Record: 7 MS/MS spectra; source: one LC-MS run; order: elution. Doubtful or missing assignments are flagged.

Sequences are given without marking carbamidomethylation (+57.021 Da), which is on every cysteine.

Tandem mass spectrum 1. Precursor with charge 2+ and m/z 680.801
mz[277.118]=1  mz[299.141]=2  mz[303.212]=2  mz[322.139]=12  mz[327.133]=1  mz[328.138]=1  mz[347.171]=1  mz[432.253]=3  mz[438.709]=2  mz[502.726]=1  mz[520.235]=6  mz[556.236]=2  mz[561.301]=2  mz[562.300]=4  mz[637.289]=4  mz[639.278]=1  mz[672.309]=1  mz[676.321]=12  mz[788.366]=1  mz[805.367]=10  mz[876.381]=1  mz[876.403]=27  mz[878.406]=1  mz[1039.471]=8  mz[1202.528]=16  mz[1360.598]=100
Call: SAYYAEDEEKR (0.99)
Ions assigned: {"303.212": "y2", "322.139": "b3", "327.133": "internal YY", "432.253": "y3", "438.709": "y7^2", "520.235": "y8^2", "556.236": "b5", "561.301": "y4", "637.289": "y10^2", "676.321": "y5", "805.367": "y6", "876.403": "y7", "1039.471": "y8", "1202.528": "y9", "1360.598": "p"}

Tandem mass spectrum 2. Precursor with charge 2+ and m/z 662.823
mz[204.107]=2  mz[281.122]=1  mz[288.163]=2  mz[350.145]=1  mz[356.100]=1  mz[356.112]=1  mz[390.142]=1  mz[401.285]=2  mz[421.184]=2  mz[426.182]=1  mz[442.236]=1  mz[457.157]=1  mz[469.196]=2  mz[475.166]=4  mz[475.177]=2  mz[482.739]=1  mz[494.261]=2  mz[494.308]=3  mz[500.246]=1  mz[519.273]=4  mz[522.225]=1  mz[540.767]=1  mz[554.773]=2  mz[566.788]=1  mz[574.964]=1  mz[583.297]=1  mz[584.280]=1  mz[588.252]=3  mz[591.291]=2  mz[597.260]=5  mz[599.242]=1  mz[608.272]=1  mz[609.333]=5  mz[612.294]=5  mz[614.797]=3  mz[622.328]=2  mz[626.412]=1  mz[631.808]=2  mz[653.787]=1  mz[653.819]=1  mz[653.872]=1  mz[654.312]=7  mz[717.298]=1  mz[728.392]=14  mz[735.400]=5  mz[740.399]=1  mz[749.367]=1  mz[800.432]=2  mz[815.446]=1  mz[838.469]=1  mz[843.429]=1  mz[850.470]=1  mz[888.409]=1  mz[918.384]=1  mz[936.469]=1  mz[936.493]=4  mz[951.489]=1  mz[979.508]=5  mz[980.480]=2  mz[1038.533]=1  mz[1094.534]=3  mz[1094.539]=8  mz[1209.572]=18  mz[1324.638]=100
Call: TGETHAPDDLIR (0.90)
Ions assigned: {"401.285": "y3", "519.273": "y9^2", "597.260": "b6", "612.294": "y11^2", "653.819": "p-H2O^2", "654.312": "p-NH3^2", "728.392": "y6", "936.493": "y8", "1324.638": "p"}

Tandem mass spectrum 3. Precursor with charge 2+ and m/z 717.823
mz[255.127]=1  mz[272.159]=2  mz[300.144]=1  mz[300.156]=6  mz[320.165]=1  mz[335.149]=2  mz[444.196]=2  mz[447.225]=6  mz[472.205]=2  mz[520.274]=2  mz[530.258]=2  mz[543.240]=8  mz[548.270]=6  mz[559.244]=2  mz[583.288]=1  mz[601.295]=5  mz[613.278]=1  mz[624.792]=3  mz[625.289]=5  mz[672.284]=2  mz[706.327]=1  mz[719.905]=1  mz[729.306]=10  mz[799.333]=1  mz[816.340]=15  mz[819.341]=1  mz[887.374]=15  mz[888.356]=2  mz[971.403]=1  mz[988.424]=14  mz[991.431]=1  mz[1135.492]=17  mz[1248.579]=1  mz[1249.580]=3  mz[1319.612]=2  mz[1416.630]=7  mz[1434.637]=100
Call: DALFTASGEAHCR (0.99)
Ions assigned: {"272.159": "a3", "300.156": "b3", "335.149": "y2", "444.196": "y8^2", "447.225": "b4", "472.205": "y3", "520.274": "a5", "530.258": "b5-H2O", "543.240": "y4", "548.270": "b5", "559.244": "y10-H2O^2", "601.295": "b6-H2O", "624.792": "y11^2", "672.284": "y5", "706.327": "b7", "729.306": "y6", "816.340": "y7", "887.374": "y8", "971.403": "y9-NH3", "988.424": "y9", "1135.492": "y10", "1248.579": "y11", "1319.612": "y12", "1434.637": "p"}

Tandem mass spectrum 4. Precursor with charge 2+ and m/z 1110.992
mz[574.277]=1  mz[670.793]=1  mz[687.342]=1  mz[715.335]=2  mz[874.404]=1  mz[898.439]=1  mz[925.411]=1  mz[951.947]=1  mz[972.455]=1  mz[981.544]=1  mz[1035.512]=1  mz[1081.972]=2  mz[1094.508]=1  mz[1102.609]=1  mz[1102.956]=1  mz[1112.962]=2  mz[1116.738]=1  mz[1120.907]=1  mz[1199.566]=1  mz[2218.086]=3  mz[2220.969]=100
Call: WDSSAAGHLDAGESYEEAAVR (0.60)
Ions assigned: {"925.411": "b9", "2220.969": "p"}

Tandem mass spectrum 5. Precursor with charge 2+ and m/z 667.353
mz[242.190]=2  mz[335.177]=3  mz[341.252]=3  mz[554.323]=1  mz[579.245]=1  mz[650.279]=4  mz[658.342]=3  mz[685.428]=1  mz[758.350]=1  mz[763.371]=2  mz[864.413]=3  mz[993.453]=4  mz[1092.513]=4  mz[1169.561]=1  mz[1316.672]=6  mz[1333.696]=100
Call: KLVETLAEDMGK (0.99)
Ions assigned: {"242.190": "b2", "335.177": "y3", "341.252": "b3", "554.323": "b5-NH3", "579.245": "y5", "650.279": "y6", "658.342": "p-H2O^2", "763.371": "y7", "864.413": "y8", "993.453": "y9", "1092.513": "y10", "1333.696": "p"}

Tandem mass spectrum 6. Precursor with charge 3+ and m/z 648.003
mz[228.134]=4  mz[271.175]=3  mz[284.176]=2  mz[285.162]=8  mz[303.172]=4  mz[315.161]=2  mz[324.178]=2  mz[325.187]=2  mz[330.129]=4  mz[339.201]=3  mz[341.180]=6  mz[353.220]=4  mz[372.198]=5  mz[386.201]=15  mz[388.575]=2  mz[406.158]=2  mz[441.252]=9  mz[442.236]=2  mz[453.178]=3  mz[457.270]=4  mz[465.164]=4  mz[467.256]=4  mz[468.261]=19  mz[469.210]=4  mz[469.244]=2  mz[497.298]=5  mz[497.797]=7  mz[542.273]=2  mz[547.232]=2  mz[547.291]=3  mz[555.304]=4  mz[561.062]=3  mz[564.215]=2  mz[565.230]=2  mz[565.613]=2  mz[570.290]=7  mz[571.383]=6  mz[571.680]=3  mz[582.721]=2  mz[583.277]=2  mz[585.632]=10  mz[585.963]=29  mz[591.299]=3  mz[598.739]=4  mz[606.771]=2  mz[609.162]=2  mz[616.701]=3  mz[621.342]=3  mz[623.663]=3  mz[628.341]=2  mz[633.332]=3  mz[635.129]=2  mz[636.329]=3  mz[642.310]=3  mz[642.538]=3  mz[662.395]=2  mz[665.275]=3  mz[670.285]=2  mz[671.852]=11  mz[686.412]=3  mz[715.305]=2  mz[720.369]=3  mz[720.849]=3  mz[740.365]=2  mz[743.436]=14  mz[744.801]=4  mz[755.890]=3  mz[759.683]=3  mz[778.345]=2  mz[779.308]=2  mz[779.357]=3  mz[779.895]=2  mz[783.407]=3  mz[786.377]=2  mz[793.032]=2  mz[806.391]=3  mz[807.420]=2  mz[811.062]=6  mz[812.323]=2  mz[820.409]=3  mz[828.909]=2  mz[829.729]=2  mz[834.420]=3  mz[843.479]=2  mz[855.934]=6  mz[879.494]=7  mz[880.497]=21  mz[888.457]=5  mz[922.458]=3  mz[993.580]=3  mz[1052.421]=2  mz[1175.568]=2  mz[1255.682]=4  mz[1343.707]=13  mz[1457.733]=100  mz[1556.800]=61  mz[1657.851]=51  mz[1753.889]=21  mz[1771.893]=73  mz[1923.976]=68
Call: GINTVDSFDIHGDIVALR (0.99)
Ions assigned: {"228.134": "internal IN", "271.175": "y2-NH3", "386.201": "b4", "467.256": "b5-H2O", "497.298": "y9^2", "583.277": "b6-NH3", "591.299": "y16^3", "628.341": "y11^2", "671.852": "y12^2", "686.412": "y6", "720.369": "y13-H2O^2", "720.849": "y13-NH3^2", "743.436": "y7", "880.497": "y8", "993.580": "y9", "1255.682": "y11", "1457.733": "y13", "1556.800": "y14", "1657.851": "y15", "1753.889": "y16-H2O", "1771.893": "y16"}

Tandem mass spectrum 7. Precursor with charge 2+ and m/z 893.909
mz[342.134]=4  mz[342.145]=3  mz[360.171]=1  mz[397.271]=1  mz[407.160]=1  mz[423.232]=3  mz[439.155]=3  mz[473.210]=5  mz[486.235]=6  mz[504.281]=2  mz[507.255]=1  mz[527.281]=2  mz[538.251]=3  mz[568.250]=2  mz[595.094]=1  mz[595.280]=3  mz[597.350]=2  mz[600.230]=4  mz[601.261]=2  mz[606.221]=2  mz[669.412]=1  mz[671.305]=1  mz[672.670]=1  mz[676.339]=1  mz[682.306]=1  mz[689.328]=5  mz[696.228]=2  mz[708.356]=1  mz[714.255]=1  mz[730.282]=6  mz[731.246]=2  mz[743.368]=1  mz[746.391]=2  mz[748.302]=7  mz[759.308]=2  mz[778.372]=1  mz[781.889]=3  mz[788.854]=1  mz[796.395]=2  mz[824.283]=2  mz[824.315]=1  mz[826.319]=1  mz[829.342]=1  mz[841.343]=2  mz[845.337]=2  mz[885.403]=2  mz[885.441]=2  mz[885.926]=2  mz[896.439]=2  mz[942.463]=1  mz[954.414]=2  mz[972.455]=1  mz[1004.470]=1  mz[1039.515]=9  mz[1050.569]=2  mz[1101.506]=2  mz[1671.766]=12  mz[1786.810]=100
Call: NPFNGSMPFSLGDTFR (0.90)
Ions assigned: {"342.145": "b3-NH3", "423.232": "y3", "473.210": "b4", "538.251": "y4", "595.280": "y5", "600.230": "b6-NH3", "708.356": "y6", "730.282": "b7-H2O", "748.302": "b7", "778.372": "y7-NH3", "885.403": "p-NH3^2", "942.463": "y8", "1039.515": "y9", "1786.810": "p"}

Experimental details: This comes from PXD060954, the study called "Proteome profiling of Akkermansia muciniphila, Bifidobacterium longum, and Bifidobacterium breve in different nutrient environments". Sampled organism(s): Akkermansia muciniphila ATCC BAA-835. Experimental condition: strain: ATCC BAA-835; treatment: monoculture; medium: BHI base medium; material: cell pellet; time: 24 h. The digestion used trypsin. Spectra from timsTOF Pro.